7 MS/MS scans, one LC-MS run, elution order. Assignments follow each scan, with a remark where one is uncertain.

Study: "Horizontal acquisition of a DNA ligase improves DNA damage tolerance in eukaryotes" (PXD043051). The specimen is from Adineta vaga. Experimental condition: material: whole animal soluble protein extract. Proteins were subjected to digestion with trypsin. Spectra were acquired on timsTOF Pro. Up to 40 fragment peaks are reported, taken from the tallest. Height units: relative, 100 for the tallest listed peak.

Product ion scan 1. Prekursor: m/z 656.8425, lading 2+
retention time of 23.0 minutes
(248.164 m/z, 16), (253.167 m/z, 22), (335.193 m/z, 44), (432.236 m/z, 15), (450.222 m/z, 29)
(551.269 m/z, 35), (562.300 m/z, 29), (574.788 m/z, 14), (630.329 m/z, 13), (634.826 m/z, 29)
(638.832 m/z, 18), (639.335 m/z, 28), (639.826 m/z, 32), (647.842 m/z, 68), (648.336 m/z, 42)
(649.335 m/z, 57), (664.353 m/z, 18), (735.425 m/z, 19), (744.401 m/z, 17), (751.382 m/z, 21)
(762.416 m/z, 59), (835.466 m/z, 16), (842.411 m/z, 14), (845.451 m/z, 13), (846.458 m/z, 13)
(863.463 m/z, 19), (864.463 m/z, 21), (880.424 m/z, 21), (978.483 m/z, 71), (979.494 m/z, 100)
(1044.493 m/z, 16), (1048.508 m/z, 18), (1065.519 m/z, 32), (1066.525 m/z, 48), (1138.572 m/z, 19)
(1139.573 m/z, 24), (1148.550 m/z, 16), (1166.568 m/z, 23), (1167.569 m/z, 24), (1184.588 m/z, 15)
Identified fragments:
m/z 248.164: y2 +TK
m/z 335.193: y3 +S
m/z 450.222: y4 +D
m/z 551.269: y5 +T
m/z 664.353: y6 +L
m/z 751.382: y7 +S
m/z 880.424: y8 +E
m/z 562.300: b4
m/z 649.335: b5 +S
m/z 762.416: b6 +L
m/z 863.463: b7 +T
m/z 432.236: b7(2+)
m/z 978.483: b8 +D
m/z 1065.519: b9 +S
m/z 1166.568: b10 +T
m/z 253.167: b2-NH3
m/z 744.401: b6-H2O
m/z 845.451: b7-H2O
m/z 1048.508: b9-NH3
m/z 1148.550: b10-H2O
m/z 574.788: b10-H2O(2+)
m/z 835.466: a7
m/z 1138.572: a10
m/z 647.842: parent-H2O(2+)
m/z 648.336: parent-NH3(2+)
m/z 846.458: b7-H2O M+1
m/z 1139.573: a10 M+1
m/z 1167.569: b10 M+1
Sequence: IRYESLTDSTK (probable, 95%)

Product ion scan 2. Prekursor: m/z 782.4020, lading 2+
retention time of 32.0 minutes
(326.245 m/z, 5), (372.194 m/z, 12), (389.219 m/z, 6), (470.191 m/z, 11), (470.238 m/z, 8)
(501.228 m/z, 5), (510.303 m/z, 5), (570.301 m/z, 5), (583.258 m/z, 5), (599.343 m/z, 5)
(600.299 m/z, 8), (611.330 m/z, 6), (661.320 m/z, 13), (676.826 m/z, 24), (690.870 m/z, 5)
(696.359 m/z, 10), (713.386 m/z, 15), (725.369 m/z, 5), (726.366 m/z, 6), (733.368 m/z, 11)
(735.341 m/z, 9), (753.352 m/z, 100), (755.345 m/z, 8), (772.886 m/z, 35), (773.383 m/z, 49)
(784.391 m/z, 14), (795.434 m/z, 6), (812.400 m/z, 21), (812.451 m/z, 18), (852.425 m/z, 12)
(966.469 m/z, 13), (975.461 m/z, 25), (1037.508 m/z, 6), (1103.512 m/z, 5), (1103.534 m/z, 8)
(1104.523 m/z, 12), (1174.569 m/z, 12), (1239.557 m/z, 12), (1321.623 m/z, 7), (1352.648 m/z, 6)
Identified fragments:
m/z 470.238: y4
m/z 753.352: y7 +PGE
m/z 852.425: y8 +V
m/z 966.469: y9 +N
m/z 1037.508: y10 +A
m/z 326.245: b3 +VIL
m/z 735.341: y7-H2O
m/z 470.191: PGEGE internal
Sequence: VILSNANVPGEGEHK (probable, 90%)

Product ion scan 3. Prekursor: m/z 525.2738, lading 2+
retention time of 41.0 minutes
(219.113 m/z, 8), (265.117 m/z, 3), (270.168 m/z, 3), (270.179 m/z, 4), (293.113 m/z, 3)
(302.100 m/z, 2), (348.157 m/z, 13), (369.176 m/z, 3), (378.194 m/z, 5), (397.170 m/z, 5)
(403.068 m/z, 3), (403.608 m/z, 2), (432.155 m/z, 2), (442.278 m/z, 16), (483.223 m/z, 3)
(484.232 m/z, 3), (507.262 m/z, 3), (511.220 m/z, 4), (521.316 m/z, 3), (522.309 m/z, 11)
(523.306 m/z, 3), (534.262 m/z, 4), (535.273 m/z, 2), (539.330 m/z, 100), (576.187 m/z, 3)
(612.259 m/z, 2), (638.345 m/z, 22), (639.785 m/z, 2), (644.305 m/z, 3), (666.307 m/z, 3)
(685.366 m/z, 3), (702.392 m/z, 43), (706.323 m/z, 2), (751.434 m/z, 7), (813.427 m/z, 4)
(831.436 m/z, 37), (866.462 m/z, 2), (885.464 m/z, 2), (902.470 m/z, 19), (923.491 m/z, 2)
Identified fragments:
m/z 442.278: y4
m/z 539.330: y5 +P
m/z 270.168: y5(2+)
m/z 702.392: y6 +Y
m/z 831.436: y7 +E
m/z 902.470: y8 +A
m/z 219.113: b2 +FA
m/z 348.157: b3 +E
m/z 511.220: b4 +Y
m/z 522.309: y5-NH3
m/z 685.366: y6-NH3
m/z 813.427: y7-H2O
m/z 483.223: a4
m/z 265.117: EY-CO internal
m/z 293.113: EY internal
Sequence: FAEYPPLGR (probable, 95%)

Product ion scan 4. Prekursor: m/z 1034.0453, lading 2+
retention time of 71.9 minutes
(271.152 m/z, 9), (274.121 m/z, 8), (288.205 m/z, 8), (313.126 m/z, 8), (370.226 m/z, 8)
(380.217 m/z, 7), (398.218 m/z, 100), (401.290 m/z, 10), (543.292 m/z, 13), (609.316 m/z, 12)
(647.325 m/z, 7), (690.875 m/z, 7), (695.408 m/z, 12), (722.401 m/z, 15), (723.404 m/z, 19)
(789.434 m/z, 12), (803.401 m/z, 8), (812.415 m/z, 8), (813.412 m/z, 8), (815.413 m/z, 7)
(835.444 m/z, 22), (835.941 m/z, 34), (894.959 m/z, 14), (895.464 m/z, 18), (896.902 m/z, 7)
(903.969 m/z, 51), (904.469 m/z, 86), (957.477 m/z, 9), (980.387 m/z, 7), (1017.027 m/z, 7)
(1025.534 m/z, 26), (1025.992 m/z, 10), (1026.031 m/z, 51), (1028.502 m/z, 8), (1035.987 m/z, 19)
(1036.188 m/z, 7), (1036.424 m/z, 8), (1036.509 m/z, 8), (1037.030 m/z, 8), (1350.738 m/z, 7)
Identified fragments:
m/z 288.205: y2 +LR
m/z 401.290: y3 +I
m/z 789.434: y6 +C(cam)LD
m/z 835.444: y15(2+)
m/z 903.969: y16(2+) +H
m/z 398.218: b3 +IFH
m/z 609.316: b5 +PN
m/z 722.401: b6 +I
m/z 894.959: y16-H2O(2+)
m/z 895.464: y16-NH3(2+)
m/z 370.226: a3
m/z 1025.534: parent-NH3(2+)
m/z 274.121: IC(cam) internal
m/z 835.941: y15(2+) M+1
m/z 904.469: y16(2+) M+1
m/z 1026.031: parent-NH3(2+) M+1
Sequence: IFHPNINSNGAIC(cam)LDILR (probable, 90%)

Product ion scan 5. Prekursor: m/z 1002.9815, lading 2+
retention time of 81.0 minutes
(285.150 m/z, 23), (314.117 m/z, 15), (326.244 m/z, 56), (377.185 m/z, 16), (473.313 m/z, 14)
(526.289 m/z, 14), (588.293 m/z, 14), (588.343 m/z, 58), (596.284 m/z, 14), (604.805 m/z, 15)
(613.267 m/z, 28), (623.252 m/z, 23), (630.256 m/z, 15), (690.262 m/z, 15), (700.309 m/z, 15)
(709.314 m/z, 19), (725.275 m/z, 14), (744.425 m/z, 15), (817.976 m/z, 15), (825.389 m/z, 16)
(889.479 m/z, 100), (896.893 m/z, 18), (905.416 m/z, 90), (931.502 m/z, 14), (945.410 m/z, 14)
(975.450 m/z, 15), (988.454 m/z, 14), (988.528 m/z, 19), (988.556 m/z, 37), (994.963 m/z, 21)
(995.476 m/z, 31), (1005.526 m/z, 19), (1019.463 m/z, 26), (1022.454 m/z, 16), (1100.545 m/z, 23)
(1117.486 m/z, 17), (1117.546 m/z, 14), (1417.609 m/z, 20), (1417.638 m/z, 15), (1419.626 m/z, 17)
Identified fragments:
m/z 905.416: y8
m/z 1019.463: y9 +N
m/z 1417.609: y12 +PDW
m/z 709.314: y12(2+)
m/z 896.893: y15(2+) +IFD
m/z 326.244: b3 +VLI
m/z 473.313: b4 +F
m/z 588.343: b5 +D
m/z 1100.545: b9
m/z 700.309: y12-H2O(2+)
Sequence: VLIFDPDWNPSTDMQAR (probable, 90%)

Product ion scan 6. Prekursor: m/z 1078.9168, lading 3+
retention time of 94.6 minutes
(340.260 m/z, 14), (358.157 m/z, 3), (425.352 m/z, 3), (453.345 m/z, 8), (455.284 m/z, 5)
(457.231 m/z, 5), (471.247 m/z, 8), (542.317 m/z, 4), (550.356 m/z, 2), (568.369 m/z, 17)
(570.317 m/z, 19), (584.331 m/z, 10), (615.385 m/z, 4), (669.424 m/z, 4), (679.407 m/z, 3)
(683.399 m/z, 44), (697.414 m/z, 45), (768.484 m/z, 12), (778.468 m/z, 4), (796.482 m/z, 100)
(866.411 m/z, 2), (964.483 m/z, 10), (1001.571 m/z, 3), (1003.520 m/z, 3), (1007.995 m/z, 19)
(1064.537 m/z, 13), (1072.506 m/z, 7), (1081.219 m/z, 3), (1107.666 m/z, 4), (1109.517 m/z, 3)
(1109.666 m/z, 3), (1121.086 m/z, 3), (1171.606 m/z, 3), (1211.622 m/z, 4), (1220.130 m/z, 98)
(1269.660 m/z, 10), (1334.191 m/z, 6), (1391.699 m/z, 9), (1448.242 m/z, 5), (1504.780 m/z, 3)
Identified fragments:
m/z 1269.660: y22(2+)
m/z 1334.191: y23(2+) +E
m/z 1391.699: y24(2+) +D
m/z 1448.242: y25(2+) +I
m/z 1504.780: y26(2+) +L
m/z 1003.520: y26(3+)
m/z 340.260: b3 +ILL
m/z 453.345: b4 +I
m/z 568.369: b5 +D
m/z 697.414: b6 +E
m/z 550.356: b5-H2O
m/z 679.407: b6-H2O
m/z 425.352: a4
m/z 669.424: a6
m/z 455.284: LLID internal
m/z 471.247: LIDE internal
Sequence: ILLIDEATANVDYDTDKIIQQVIAEKFR (uncertain, 60%); something unlisted (uncertain, 40%)

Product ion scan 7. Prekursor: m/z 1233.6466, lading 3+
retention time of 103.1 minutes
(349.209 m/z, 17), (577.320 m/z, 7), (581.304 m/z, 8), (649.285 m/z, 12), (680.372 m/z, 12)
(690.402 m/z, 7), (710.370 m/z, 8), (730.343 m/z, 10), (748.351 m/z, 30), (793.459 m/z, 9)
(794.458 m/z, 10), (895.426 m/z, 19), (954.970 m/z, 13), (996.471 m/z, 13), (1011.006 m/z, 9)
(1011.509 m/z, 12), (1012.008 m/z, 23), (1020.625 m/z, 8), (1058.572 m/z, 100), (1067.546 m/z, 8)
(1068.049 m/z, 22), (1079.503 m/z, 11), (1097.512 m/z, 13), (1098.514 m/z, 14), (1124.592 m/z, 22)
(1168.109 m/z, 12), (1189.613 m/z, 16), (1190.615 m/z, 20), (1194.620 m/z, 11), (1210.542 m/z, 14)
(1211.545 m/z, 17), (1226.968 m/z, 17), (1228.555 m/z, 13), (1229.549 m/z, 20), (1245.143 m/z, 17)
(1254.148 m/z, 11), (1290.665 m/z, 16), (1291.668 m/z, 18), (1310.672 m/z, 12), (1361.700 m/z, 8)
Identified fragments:
m/z 349.209: y3 +TTK
m/z 577.320: y5 +EV
m/z 690.402: y6 +L
m/z 649.285: b5
m/z 748.351: b6 +V
m/z 895.426: b7 +F
m/z 996.471: b8 +T
m/z 1097.512: b9 +T
m/z 1228.555: b10 +M
m/z 730.343: b6-H2O
m/z 1079.503: b9-H2O
m/z 1210.542: b10-H2O
m/z 1211.545: b10-NH3
m/z 1098.514: b9 M+1
m/z 1229.549: b10 M+1
Sequence: EQIYDVFTTMPQSIQVILLSATMPSDVLEVTTK isolated at M+1 (probable, 90%)